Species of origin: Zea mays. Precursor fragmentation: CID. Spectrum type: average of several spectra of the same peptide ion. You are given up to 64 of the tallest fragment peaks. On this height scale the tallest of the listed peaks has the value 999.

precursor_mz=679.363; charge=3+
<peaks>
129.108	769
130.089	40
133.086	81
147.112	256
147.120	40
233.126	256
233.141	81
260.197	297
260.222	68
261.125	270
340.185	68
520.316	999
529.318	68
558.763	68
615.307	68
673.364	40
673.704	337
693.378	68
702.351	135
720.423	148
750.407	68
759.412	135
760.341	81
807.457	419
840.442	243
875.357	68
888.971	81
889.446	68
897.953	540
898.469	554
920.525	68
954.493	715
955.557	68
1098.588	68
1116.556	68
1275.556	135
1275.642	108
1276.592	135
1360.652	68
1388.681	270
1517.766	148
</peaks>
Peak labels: y1 147.112; y2 260.197; y4 520.316; y6 720.423; y7 807.457; y8 920.525; y14^2+ 840.442; y15^2+ 897.953; y16^2+ 954.493; b9 1116.556; b9^2+ 558.763; b10^2+ 615.307; b12^2+ 702.351; b15^2+ 888.971; y1-17 130.089; y15-17^2+ 889.446; b3-17 340.185; precursor-18^3+ 673.364; precursor-17^3+ 673.704; int(PY-28) 233.126; int(PY) 261.125; y15^2+ isotope 898.469
ID: KLDMIREDDLSSLPYLK
Est. probability: 0.99
Modified residues: none; Molecular formula: C90H150N22O29S; Matched intensity: 69%; Bonds covered: 10 of 16; From protein: Cytochrome P450 71C3 (CYP71C3, P93703); Position in protein: 368-384; Taxon: Zea mays; Order not shown by the fragments: M4-D9, P14-Y15